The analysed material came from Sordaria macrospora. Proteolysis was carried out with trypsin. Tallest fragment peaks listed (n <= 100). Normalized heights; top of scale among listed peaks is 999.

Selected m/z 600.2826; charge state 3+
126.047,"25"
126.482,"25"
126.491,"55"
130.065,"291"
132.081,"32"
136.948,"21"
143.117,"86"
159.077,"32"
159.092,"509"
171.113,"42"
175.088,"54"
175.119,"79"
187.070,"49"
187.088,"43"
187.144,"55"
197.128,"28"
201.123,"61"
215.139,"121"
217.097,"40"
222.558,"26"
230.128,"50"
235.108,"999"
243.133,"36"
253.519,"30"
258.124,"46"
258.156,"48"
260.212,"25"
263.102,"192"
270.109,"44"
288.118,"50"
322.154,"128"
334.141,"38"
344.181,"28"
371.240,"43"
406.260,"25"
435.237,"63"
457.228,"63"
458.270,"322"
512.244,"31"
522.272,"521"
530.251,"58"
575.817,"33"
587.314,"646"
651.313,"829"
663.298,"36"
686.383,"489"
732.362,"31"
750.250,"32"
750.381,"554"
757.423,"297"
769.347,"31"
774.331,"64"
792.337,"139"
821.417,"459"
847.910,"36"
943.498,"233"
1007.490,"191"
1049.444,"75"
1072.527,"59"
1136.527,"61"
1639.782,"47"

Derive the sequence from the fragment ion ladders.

The precursor's neutral mass is 1797.826 Da, given m/z 600.2826 and charge 3+.

Reading the y ions from the C-terminus, with water plus a proton (19.018) as the start:
y1 175.119: +156.101 = R
y2 322.154: +147.035 = M(+15.99)
y3 435.237: +113.083 = L/I
y4 522.272: +87.035 = S
y5 651.313: +129.041 = E
y6 750.381: +99.068 = V
y7 821.417: +71.036 = A
y8 1007.490: +186.073 = W
y9 1136.527: +129.037 = E
From: last y ion; to: whole peptide (MH+); difference: 662.31 = residues not identified by this step

b ladder (N-terminus first), start = proton (1.007):
b2 263.102: +262.095 = a gap that fits D + F, or M + M (order open)
b? 663.298: +400.196 = residues not identified by this step
b? 792.337: +129.039 = E
b? 1049.444: +257.107 = a gap that fits A + W, or E + Q (order open)

Putting the steps together: {262.095}{400.196}EWAVESLM(+15.99)R. This is not a full sequence. L stands for leucine or isoleucine, which have the same mass.

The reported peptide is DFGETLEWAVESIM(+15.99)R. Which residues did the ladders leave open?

262.095 Da is DF, whose residues add up to 262.095.
400.196 Da is GETL, whose residues add up to 400.196.
Its calculated mass is 1797.824 Da, and the precursor gives 1797.826.

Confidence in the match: 0.99
Identified fragments: internal AV-CO = 143.117, internal GE-CO = 159.077, Imm-W = 159.092, internal AV = 171.113, y1 = 175.119, internal GE = 187.070, internal TL-CO = 187.144, internal TL-H2O = 197.128, internal SI = 201.123, internal TL = 215.139, internal WA-CO = 230.128, a2 = 235.108, internal LE = 243.133, internal WA = 258.124, y2-CH4SO = 258.156, b2 = 263.102, internal GET-H2O = 270.109, internal GET = 288.118, y2 = 322.154, internal FGE = 334.141, internal ETL = 344.181, y3-CH4SO = 371.240, y3 = 435.237, y4-CH4SO = 458.270, y4 = 522.272, y5-CH4SO = 587.314, y5 = 651.313, b6 = 663.298, y6-CH4SO = 686.383, y6-H2O = 732.362, y6 = 750.381, y7-CH4SO = 757.423, b7-H2O = 774.331, b7 = 792.337, y7 = 821.417, y8-CH4SO = 943.498, y8 = 1007.490, b9 = 1049.444, y9 = 1136.527